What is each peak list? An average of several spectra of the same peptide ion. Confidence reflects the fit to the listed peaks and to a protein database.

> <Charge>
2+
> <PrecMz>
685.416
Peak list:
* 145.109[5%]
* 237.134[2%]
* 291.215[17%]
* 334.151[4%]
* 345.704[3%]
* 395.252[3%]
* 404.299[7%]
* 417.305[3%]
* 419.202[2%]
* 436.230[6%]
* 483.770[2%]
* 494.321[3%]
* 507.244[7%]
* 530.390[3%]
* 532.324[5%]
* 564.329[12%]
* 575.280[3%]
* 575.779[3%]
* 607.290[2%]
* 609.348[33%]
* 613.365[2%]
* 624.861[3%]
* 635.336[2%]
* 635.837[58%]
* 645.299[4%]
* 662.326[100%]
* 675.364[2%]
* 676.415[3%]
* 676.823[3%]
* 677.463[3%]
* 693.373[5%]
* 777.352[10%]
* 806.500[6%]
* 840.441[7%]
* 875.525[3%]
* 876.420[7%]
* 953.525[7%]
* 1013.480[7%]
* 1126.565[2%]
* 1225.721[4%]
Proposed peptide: (+144.10)-K(+144.10)LFEC(+57.02)IK(+144.10) [99%]
PTMs: an iTRAQ 4-plex tag on the N-terminus, an iTRAQ 4-plex tag on K1, carbamidomethylation on C5 and an iTRAQ 4-plex tag on K7
Monoisotopic mass: 1368.8165 Da
Explained intensity: 22%
Bonds covered: 6 of 6
Protein: Proliferating cell nuclear antigen 1 (PCNA1, P61074)
Interpreted peaks: y1 at 291.215 | y3 at 564.329 | y5 at 840.441 | y6 at 953.525 | y2 at 404.299 | b4 at 806.500 | y4 at 693.373 | intact tag at 145.109 | b2 at 530.390 | b3 at 677.463 | b1 at 417.305 | parent-H2O²⁺ at 676.415 | b5²⁺ at 483.770 | y4-H2O at 675.364

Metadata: The sample material stems from Plasmodium falciparum. Fragmentation: HCD.